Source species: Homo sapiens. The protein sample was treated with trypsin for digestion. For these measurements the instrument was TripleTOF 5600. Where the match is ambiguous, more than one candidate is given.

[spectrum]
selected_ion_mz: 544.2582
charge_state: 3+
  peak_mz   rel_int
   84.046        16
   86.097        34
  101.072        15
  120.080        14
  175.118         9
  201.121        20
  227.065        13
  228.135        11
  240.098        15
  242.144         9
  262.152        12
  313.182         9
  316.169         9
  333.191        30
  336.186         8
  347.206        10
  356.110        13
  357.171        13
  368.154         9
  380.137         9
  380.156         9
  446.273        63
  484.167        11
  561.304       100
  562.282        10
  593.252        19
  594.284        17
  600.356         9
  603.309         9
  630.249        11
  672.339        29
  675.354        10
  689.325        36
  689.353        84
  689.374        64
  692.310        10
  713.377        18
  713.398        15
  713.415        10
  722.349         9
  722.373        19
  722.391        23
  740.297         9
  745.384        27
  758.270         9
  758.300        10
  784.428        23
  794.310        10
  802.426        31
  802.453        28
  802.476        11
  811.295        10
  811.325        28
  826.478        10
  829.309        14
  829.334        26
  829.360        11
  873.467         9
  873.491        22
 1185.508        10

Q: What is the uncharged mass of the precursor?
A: 1629.753 Da, found by subtracting 1.00728 from the m/z and multiplying the difference by 3.

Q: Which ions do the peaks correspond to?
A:
* 175.118 = y1+ +R
* 262.152 = y2+ +S
* 333.191 = y3+ +A
* 446.273 = y4+ +I
* 561.304 = y5+ +D
* 689.353 = y6+ +Q
* 802.453 = y7+ +L
* 873.467 = y8+ +A
* 630.249 = b5+
* 758.300 = b6+ +Q
* 829.334 = b7+ +A
* 1185.508 = b10+ +LQD
* 672.339 = y6-NH3+
* 784.428 = y7-H2O+
* 227.065 = b2-H2O+
* 356.110 = b3-H2O+
* 484.167 = b4-H2O+
* 740.297 = b6-H2O+
* 811.325 = b7-H2O+
* 84.046 = immonium E-H2O
* 86.097 = immonium L/I
* 101.072 = immonium Q

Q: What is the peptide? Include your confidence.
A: EDEQQQALQDIASR
Estimated probability: 0.99
Other candidates: none found

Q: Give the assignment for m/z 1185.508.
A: Ion: b10+. m/z: 1185.508. Corresponds to the first 10 residues (EDEQQQALQD), charge 1+.

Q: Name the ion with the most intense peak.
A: The ion at m/z 561.304 is y5+, corresponding to the last 5 residues (DIASR), charge 1+.